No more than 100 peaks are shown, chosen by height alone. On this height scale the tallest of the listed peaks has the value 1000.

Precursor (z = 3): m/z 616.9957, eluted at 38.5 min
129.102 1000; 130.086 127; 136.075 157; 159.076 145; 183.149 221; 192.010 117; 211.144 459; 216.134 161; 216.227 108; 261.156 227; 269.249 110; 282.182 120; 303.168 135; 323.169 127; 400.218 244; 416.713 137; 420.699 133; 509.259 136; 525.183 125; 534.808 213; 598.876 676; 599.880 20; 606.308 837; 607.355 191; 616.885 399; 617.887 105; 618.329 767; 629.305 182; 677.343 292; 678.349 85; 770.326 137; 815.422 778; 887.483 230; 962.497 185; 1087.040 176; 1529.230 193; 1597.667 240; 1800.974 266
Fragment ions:
mz,ion
509.259,y5
606.308,y6 +P
677.343,y7 +A
887.483,y9 +PL
159.076,b2 +SA
815.422,b9
962.497,b10 +F
282.182,PLA internal
303.168,SSK internal
400.218,PSSK internal
678.349,y7 M+1
Best match: SASTKGPSVFPLAPSSKST
Conf.: probable
Runners-up: none found
Chemical formula: C81H133N21O28
Error: +1.3 ppm
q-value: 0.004

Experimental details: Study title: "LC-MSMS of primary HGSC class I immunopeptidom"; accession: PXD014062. The biological material was derived from Homo sapiens. Sample details: material: ovarian tumor tissue; clinical group: high-grade serous ovarian carcinoma; extract: MHC class I immunoprecipitated peptides (W6/32). The experiment did not involve protease digestion of the sample. Acquisition was done on Q Exactive HF.